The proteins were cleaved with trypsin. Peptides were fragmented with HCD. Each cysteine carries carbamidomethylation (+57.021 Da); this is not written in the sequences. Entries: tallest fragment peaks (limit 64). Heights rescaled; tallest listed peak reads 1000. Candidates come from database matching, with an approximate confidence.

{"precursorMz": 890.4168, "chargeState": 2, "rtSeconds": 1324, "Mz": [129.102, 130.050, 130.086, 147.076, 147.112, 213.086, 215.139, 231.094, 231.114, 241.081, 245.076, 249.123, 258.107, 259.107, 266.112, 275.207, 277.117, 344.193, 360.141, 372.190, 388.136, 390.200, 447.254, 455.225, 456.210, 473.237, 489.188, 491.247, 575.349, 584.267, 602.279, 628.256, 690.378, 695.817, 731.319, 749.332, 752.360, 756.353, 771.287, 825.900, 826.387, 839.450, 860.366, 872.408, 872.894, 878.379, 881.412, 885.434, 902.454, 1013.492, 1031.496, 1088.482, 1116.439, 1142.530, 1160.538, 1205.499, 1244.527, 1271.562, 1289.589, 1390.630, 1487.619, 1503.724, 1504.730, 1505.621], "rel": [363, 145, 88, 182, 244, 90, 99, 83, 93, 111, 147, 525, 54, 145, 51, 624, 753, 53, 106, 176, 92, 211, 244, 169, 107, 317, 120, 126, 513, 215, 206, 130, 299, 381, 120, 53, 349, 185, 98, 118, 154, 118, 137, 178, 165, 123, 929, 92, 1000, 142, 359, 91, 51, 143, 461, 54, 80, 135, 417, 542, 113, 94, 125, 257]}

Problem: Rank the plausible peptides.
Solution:
- EFLTEEEPDDKGDKK | 0.99

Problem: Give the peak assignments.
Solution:
129.102	y1-18
130.086	y1-17
147.112	y1
213.086	int(PD)
215.139	int(LT)
249.123	a2
259.107	b2-18
275.207	y2
277.117	b2
360.141	int(TEE)
372.190	b3-18
388.136	int(EEE)
390.200	b3
447.254	y4
456.210	int(PDDK)
473.237	b4-18
491.247	b4
575.349	y5
602.279	b5-18
628.256	int(PDDKGD)
690.378	y6
731.319	b6-18
749.332	b6
752.360	y13^2
825.900	y14^2
860.366	b7-18
878.379	b7
881.412	precursor-18^2
885.434	y8-17
902.454	y8
1013.492	y9-18
1031.496	y9
1142.530	y10-18
1160.538	y10
1271.562	y11-18
1289.589	y11
1390.630	y12
1487.619	b13-18
1503.724	y13
1504.730	y13 isotope
1505.621	b13

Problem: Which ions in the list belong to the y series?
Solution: y1, y2, y4, y5, y6, y8, y9, y10, y11, y12, y13 and y14.

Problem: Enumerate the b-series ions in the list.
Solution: b2, b3, b4, b6, b7 and b13.

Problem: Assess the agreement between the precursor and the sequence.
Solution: Referenced to the computed m/z of 890.4178, the error is -1.1 ppm.

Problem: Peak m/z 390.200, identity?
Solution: m/z 390.200 corresponds to b3, i.e. the first 3 residues (EFL), charge 1+.